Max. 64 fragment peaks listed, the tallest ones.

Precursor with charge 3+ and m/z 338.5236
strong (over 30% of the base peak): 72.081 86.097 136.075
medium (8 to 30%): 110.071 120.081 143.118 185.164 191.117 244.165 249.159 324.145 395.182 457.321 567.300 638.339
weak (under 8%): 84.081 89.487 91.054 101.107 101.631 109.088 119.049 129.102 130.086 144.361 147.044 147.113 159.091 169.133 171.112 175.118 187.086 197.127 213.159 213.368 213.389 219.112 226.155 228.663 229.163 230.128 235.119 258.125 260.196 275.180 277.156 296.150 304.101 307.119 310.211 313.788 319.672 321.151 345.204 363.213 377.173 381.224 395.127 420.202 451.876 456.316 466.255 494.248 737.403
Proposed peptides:
#1 YLVAWHPK, 0.99
Mods: none
Error: -0.5 ppm
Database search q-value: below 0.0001
Measured neutral mass: 1012.549 Da
Residues the ladder does not order: Y1-L2
Interpreted peaks: {"Imm-Y": 136.075, "Imm-V": 72.081, "Imm-L/I": 86.097, "y5": 638.339, "a2": 249.159, "int LV-28": 185.164, "int AWH": 395.182, "y3^2+": 191.117, "y2": 244.165, "int WH": 324.145, "int VA-28": 143.118, "Imm-H": 110.071, "y4": 567.300, "y3": 381.224, "Imm-K-17": 84.081, "y1": 147.113, "y1-18": 129.102, "int AW-28": 230.128, "Imm-W": 159.091, "int VA": 171.112, "int LV": 213.159, "y6": 737.403, "int HP": 235.119, "b2": 277.156, "int VAWH": 494.248, "int WH-28": 296.150, "y2-18": 226.155, "y1-17": 130.086, "y3-18": 363.213, "y5^2+": 319.672, "int AW": 258.125, "Imm-K": 101.107}

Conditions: Material from Maribacter sp. MAR_2009_72 was analysed. The sample: strain: MAR_2009_72 (DSM 29384); material: cells; medium: HaHa_100V with 0.3 g/L casamino acids; treatment: galactose; dose: 2 g/L; time: harvest at OD600 0.25. Proteolytic enzyme: trypsin. Instrument and fragmentation method: Q Exactive HF, HCD.